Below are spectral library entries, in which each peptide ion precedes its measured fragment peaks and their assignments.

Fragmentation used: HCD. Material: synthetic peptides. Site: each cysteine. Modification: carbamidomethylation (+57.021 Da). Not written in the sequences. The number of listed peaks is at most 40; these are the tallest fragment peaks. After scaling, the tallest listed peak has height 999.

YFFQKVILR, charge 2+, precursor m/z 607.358
120.081; I=114 immonium F
129.103; I=33
136.076; I=169 immonium Y
165.102; I=25
175.119; I=145 y1
250.118; I=25
276.134; I=126 int. FQ
278.113; I=33
283.144; I=656 a2
288.203; I=89 y2
311.139; I=516 b2
370.247; I=32 y6-NH3++
378.757; I=38 y6++
391.198; I=27
401.287; I=177 y3
434.773; I=44
452.292; I=999 y7++
458.208; I=98 b3
475.235; I=55
500.356; I=350 y4
517.315; I=26 y8-NH3++
525.826; I=540 y8++
529.268; I=32
574.814; I=45
586.263; I=64 b4
589.840; I=54
598.358; I=47 parent-H2O++
598.846; I=215 parent-NH3++
628.450; I=461 y5
711.385; I=29
714.357; I=41 b5
756.509; I=421 y6
813.426; I=66 b6
824.469; I=35
886.550; I=49 y7-NH3
903.577; I=704 y7
926.516; I=48 b7
937.547; I=37
1039.604; I=40 b8
1050.648; I=53 y8
Certainty: 0.99

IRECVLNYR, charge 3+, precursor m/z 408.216
116.017; I=41
133.043; I=47 immonium C(cam)
136.076; I=65 immonium Y
158.093; I=64 y1-NH3
175.119; I=268 y1
189.087; I=42
206.093; I=39
208.635; I=63
217.082; I=43
228.135; I=52 int. LN
234.632; I=60
250.119; I=123 int. NY-CO
253.166; I=147 b2-NH3
266.139; I=330
270.168; I=77
270.193; I=75 b2
278.114; I=40 int. NY
280.137; I=84 b4++
294.173; I=66
315.673; I=245
321.156; I=130 y2-NH3
338.183; I=256 y2
371.241; I=51 a3
399.235; I=159 b3
416.262; I=75
418.181; I=127
431.237; I=50
435.199; I=189 y3-NH3
452.226; I=999 y3
463.195; I=104
468.257; I=212
531.271; I=227 a4
544.321; I=97
548.284; I=59 y4-NH3
555.281; I=91 y8++
559.266; I=724 b4
565.310; I=707 y4
630.340; I=476 a5
658.335; I=286 b5
664.379; I=40 y5
Certainty: 0.99

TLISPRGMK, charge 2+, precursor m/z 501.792
129.102; I=110 y1-H2O
130.086; I=29 y1-NH3
147.113; I=80 y1
169.134; I=81
175.119; I=21
187.144; I=786 a2
197.128; I=71 b2-H2O
201.123; I=46 int. IS
215.139; I=641 b2
328.223; I=76 b3
338.183; I=37 y6++
381.186; I=44
394.726; I=415 y7++
400.232; I=29
415.255; I=23 b4
423.700; I=45
451.268; I=132 y8++
469.829; I=27
470.272; I=278
473.791; I=25
479.781; I=32
492.241; I=25
492.793; I=108
493.279; I=51 parent-NH3++
547.265; I=64
588.329; I=182 y5
660.351; I=79
675.360; I=683 y6
709.328; I=20
742.426; I=25
743.421; I=67
755.377; I=21
770.435; I=27 y7-H2O
771.420; I=26 y7-NH3
788.445; I=999 y7
807.418; I=136
855.519; I=31
856.468; I=54 b8
870.407; I=34
906.485; I=26
Certainty: 0.99

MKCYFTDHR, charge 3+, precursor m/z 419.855
104.053; I=37 immonium M
110.071; I=41 immonium H
120.081; I=315 immonium F
129.102; I=470
133.043; I=65 immonium C(cam)
136.076; I=160 immonium Y
156.593; I=58 y2++
175.119; I=206 y1
205.098; I=26
214.106; I=22 y3++
260.143; I=32 b2
264.630; I=36 y4++
272.106; I=24
277.141; I=21
278.124; I=54
279.079; I=39
283.144; I=32
289.133; I=26 int. KC
294.167; I=58 y2-H2O
295.149; I=35 y2-NH3
296.106; I=302 int. CY-CO
312.178; I=999 y2
324.101; I=98 int. CY
329.148; I=77
338.164; I=22 y5++
351.659; I=36
424.201; I=28
427.205; I=101 y3
471.170; I=33 int. CYF
480.191; I=33
491.200; I=30 y7-NH3++
499.711; I=27 y7++
510.243; I=27 y4-H2O
522.220; I=21
528.253; I=197 y4
583.237; I=23 b4
657.309; I=33 y5-H2O
675.322; I=141 y5
838.385; I=63 y6
998.416; I=37 y7
Certainty: 0.98